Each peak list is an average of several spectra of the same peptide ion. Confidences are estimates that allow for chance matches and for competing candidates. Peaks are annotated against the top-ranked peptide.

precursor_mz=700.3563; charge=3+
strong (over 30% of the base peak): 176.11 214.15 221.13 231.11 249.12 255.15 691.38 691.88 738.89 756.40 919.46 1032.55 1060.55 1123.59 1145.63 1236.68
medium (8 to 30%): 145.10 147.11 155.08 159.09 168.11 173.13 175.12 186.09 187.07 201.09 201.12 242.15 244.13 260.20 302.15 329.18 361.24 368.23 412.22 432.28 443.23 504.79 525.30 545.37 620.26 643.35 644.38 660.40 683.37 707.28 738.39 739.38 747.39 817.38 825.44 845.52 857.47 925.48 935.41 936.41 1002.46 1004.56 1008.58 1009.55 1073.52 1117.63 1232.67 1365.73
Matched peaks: 147.11 [y1 +K] | 260.20 [y2 +L] | 361.24 [y3 +T] | 432.28 [y4 +A] | 545.37 [y5 +I] | 660.40 [y6 +D] | 1009.55 [y8 +YK[Carboxymethyl]] | 249.12 [b2 +FT] | 738.89 [y12-H2O++] | 739.38 [y12-NH3++] | 231.11 [b2-H2O] | 302.15 [b3-H2O] | 221.13 [a2]
Peptide matches:
#1 FTAEGVQEIDYK[Carboxymethyl]DIATLK, 90%
Elemental formula: C94H147N21O33 | Taxon: Escherichia coli | Residues whose order the peaks leave open: F1-T2, A3-D10, Y11-K12

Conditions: Source organism: Escherichia coli. Fragmentation mode: HCD.